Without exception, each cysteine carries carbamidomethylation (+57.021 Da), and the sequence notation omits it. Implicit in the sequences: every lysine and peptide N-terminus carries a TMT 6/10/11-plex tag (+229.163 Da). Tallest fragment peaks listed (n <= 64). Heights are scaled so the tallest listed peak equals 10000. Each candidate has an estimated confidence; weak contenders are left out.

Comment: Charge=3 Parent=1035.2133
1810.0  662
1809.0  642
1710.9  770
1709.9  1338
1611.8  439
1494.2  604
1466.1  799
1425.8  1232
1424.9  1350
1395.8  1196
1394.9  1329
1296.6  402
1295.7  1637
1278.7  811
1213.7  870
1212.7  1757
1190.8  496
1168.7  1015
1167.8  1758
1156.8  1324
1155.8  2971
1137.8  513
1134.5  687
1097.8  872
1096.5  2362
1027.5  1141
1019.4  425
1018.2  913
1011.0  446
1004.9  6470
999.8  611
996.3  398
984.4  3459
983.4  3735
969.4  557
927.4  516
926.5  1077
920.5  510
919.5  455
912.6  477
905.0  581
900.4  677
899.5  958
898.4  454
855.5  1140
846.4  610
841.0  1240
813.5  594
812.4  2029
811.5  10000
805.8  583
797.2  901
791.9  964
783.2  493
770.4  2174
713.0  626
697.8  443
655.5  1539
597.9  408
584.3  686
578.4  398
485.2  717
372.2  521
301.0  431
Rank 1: AALGLDEQQGPDWVVQALGDPAFLAHR
Confidence: almost certain
Modifications: only the fixed ones
Chemical formula: C137[13C]4H216N37[15N]O41
Explained intensity: 74%
Bonds covered: 15 of 26
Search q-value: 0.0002
Protein: Nucleolar pre-ribosomal-associated protein 1 (PAPYR_2787, A0ABQ8UR54)
Residues: 1751-1777
Species: Paratrimastix pyriformis
Order not fixed by the main ion series: A1-A2, L3-L5, P11-D12, W13-V14, P21-R27
Fragment assignments:
y7: 811.5
b17²⁺: 1004.9
y9: 983.4
b9: 1155.8
y10: 1096.5
b6: 770.4
y7 M+1: 812.4
y21²⁺: 1167.8
b10: 1212.7
y12: 1295.7
b5: 655.5
b12: 1424.9
b14: 1709.9
y13: 1394.9
b9 M+1: 1156.8
b12 M+1: 1425.8
y13 M+1: 1395.8
b8: 1027.5
b14²⁺: 855.5
y8: 926.5
b7: 899.5
b13-H2O²⁺: 797.2
b10 M+1: 1213.7
y12-NH3: 1278.7
b14 M+1: 1710.9
y11²⁺: 584.3
b7 M+1: 900.4
b15 M+1: 1810.0
b15: 1809.0
b14-H2O²⁺: 846.4
b15²⁺: 905.0
b2: 372.2
y8 M+1: 927.4
y13²⁺: 697.8
y12 M+1: 1296.6
b9²⁺: 578.4

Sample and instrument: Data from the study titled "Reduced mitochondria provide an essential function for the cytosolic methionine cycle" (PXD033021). Taxonomy: Paratrimastix pyriformis. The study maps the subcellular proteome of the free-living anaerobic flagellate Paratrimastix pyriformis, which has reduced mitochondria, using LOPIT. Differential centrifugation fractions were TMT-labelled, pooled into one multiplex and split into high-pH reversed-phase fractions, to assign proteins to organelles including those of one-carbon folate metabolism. Sample details: material: cells; tmt channels: differential centrifugation subcellular fractions (LOPIT). The peptides come from proteins digested with trypsin. Precursors were fragmented using CID; instrument: Orbitrap Fusion. Fragments were measured at unit resolution, so match them within 0.5 m/z.